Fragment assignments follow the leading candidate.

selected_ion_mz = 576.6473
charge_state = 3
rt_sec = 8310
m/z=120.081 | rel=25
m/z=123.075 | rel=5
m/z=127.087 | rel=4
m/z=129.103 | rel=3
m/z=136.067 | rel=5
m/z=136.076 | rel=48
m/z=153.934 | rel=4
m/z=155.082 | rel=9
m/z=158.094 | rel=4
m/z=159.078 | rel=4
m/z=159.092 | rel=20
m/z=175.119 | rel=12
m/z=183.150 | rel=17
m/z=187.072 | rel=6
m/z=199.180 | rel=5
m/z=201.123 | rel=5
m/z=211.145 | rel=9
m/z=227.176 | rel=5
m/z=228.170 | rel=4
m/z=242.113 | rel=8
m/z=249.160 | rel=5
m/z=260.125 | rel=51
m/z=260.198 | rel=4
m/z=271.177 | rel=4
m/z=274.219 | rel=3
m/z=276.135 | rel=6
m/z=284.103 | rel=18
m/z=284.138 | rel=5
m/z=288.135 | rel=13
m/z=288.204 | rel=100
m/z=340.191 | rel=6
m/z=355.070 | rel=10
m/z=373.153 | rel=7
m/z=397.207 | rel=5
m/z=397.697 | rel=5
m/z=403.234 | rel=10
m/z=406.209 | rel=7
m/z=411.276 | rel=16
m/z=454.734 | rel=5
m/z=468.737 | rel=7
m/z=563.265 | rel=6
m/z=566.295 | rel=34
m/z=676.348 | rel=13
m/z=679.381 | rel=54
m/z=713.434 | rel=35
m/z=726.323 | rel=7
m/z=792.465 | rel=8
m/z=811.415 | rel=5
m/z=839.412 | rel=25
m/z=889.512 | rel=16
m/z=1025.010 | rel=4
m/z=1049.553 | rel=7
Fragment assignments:
a2 127.087
b2 155.082
y1-NH3 158.094
y1 175.119
y2-NH3 271.177
y2 288.204
b7++ 340.191
PGLE internal 397.207
b7 679.381
y9 1049.553
Top hit: GPPGLEKPMSM[+15.9949]LSVLR, probability 55%; or GPPGLEKPM[+15.9949]SMLSVLR, probability 35%
Precursor neutral mass: 1726.920 Da

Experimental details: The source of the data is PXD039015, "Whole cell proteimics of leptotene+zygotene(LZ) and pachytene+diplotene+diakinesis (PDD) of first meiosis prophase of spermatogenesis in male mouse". The sample under study is from Mus musculus. Proteolytic enzyme: trypsin. These are HCD spectra acquired on Q Exactive Plus.